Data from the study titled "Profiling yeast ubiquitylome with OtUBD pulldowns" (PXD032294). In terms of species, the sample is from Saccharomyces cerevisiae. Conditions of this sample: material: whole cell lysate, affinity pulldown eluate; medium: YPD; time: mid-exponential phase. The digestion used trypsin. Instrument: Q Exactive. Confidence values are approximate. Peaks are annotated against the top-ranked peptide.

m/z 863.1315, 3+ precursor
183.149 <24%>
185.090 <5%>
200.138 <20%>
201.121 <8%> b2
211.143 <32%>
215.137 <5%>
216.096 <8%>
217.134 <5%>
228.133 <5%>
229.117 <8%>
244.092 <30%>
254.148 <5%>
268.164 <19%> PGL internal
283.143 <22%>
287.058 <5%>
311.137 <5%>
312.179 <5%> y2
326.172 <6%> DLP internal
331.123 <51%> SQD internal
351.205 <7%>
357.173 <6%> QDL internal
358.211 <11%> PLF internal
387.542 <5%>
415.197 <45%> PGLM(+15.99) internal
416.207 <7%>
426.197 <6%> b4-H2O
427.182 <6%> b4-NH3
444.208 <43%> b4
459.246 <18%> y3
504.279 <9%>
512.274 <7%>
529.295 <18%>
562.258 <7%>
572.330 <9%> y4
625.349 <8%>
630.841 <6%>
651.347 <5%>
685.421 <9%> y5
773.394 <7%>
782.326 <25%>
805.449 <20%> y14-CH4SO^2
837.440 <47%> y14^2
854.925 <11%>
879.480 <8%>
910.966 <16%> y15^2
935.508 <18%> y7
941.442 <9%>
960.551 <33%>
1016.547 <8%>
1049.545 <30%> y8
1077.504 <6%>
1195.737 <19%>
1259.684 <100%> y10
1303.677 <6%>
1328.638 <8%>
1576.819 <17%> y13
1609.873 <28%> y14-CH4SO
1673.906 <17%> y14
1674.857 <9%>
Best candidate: ISQDLPLFPGLM(+15.99)PINSYLLFHR - 0.99
Explained intensity: 57%
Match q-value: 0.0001
Source protein: Methylenetetrahydrofolate reductase 1 (MET12, P46151)
Residues: 208-229
Neutral mass: 2586.373 Da